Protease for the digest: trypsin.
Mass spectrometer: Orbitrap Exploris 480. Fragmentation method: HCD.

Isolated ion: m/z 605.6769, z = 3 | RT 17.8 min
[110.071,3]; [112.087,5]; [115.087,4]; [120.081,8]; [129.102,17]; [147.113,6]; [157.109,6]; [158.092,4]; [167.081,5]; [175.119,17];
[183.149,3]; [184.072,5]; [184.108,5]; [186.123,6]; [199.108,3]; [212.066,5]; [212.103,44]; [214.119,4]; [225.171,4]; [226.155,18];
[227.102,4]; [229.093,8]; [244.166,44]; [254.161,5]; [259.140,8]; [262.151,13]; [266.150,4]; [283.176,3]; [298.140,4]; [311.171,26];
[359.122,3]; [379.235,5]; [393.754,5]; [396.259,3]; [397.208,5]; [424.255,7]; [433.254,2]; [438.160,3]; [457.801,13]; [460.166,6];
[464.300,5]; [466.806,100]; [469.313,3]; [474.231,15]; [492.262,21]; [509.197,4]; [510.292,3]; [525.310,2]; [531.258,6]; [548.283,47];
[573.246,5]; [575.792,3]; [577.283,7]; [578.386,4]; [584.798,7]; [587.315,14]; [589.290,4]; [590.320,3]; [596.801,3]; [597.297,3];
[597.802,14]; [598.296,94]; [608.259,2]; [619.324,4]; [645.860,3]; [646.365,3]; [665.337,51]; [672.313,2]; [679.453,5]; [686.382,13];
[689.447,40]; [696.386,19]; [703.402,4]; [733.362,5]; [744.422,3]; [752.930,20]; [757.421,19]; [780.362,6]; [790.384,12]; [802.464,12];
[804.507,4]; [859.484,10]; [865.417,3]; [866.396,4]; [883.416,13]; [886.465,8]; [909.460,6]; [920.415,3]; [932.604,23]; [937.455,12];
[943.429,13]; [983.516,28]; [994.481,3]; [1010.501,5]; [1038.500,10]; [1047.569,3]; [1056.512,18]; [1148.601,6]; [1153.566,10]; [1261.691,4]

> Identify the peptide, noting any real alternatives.
1. PNVLTQDDPRPLPKPK, high

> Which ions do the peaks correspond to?
112.087,imm. R-NH3
129.102,y1-H2O
147.113,y1
184.108,a2
212.103,b2
226.155,y2-H2O
244.166,y2
283.176,a3
311.171,b3
359.122,int. QDD
396.259,a4
424.255,b4
460.166,int. TQDD
464.300,int. PRPL
466.806,y8^2+
469.313,y4
645.860,y11^2+
646.365,y11^2+ isotope
665.337,b12-NH3^2+
679.453,y6
689.447,int. PRPLPK
696.386,y12^2+
744.422,y13-NH3^2+
752.930,y13^2+
802.464,y14^2+
859.484,y15^2+
866.396,b8-NH3
883.416,b8
932.604,y8

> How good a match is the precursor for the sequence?
Against the calculated m/z of 605.6756, the error is +2.1 ppm.

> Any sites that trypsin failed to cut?
The peptide contains none.